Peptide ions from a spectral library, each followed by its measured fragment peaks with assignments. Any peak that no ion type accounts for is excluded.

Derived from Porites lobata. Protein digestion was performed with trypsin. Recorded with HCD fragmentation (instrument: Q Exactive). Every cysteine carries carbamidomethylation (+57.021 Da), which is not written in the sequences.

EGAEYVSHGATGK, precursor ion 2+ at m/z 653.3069
102.06	305	a1
129.07	67	internal-GA
129.10	314	y1-H2O
130.09	93	y1-NH3
136.08	166	immonium Y
147.11	196	y1
159.08	39	a2
169.06	155	b2-H2O
186.12	60	y2-H2O
187.07	313	b2
201.09	338	internal-AE
204.13	309	y2
230.11	69	a3
240.10	291	b3-H2O
258.11	284	b3
265.12	71	internal-EY-CO
293.11	177	internal-EY
305.18	269	y3
353.16	38	internal-SHGA
364.15	104	internal-AEY
369.14	599	b4-H2O
376.22	57	y4
387.15	184	b4
421.17	52	internal-GAEY
433.24	431	y5
460.23	190	y9^2
515.75	106	y10-H2O^2
524.76	133	y10^2
532.20	219	b5-H2O
550.21	88	b5
560.27	123	y11^2
570.30	272	y6
588.78	244	y12^2
639.32	119	y7-H2O
644.30	644	parent-H2O^2
657.33	999	y7
738.39	76	y8-H2O
756.40	730	y8
901.45	31	y9-H2O
912.39	31	b9-H2O
919.46	536	y9
983.41	37	b10-H2O
1001.43	41	b10
1030.49	66	y10-H2O
1048.50	205	y10
1119.54	30	y11
Conf.: high, 99%

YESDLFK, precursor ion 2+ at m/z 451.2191
84.04	39	immonium E-H2O
84.08	38	immonium K-NH3
86.10	182	immonium L/I
102.06	34	immonium E
120.08	54	immonium F
129.10	66	y1-H2O
130.09	46	y1-NH3
136.08	999	immonium Y
147.11	90	y1
203.07	10	internal-SD
265.12	305	a2
276.17	18	y2-H2O
293.11	78	b2
294.18	128	y2
314.10	10	internal-ESD-H2O
316.15	77	internal-SDL
332.11	25	internal-ESD
407.26	64	y3
609.32	193	y5
720.36	37	y6-H2O
738.37	80	y6
Conf.: fairly high, 95%

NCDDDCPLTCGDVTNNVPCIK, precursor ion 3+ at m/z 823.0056
201.12	25	internal-VT
215.14	35	internal-LT
216.10	30	internal-TN
230.10	32	internal-CP-CO
258.09	169	internal-CP
260.20	48	y2
262.09	41	internal-TC
275.08	113	b2
294.18	37	internal-PLT-H2O
312.19	35	internal-PLT
330.14	34	internal-TNN
333.09	111	internal-CGD
371.17	110	internal-CPL
390.11	34	b3
420.23	59	y3
429.21	33	internal-VTNN
434.13	74	internal-TCGD
505.13	41	b4
506.12	24	internal-CDDD
517.28	999	y4
602.15	28	b5-H2O
616.35	64	y5
620.16	84	b5
644.27	75	internal-PLTCGD
730.39	62	y6
762.18	29	b6-H2O
763.17	45	b6-NH3
780.19	147	b6
844.44	93	y7
945.48	204	y8
990.33	42	b8
1044.55	54	y9
1091.37	27	b9
1159.58	29	y10
1216.60	69	y11
1376.63	44	y12
1423.46	27	b12
1477.68	29	y13
Conf.: high, 99%

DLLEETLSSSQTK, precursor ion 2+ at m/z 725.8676
129.10	82	y1-H2O
130.09	50	y1-NH3
147.11	86	y1
197.13	35	internal-TL-H2O
199.18	111	internal-LL-CO
201.12	800	a2
215.14	156	internal-TL
227.18	67	internal-LL
229.12	999	b2
241.08	34	internal-EE-H2O
243.13	320	internal-LE
248.16	103	y2
259.09	58	internal-EE
342.20	412	b3
358.21	38	y3-H2O
359.19	34	y3-NH3
372.18	95	internal-LEE
376.22	49	y3
463.25	149	y4
471.24	94	b4
550.28	204	y5
600.29	32	b5
619.30	40	y6-H2O
637.31	486	y6
683.32	48	b6-H2O
701.33	32	b6
750.40	263	y7
833.44	35	y8-H2O
851.45	376	y8
962.48	86	y9-H2O
980.49	414	y9
1091.52	98	y10-H2O
1109.53	405	y10
1222.61	116	y11
Conf.: high, 99%

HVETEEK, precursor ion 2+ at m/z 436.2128
84.08	303	immonium K-NH3
102.06	187	immonium E
110.07	999	immonium H
129.10	446	y1-H2O
130.09	269	y1-NH3
147.11	396	y1
209.14	638	a2
237.13	493	b2
258.15	245	y2-H2O
276.16	254	y2
348.17	84	b3-H2O
366.18	39	b3
405.20	26	y3
449.22	26	b4-H2O
467.22	30	b4
506.24	40	y4
578.26	43	b5-H2O
596.27	48	b5
617.28	35	y5-H2O
635.29	114	y5
734.36	91	y6
Conf.: high, 99%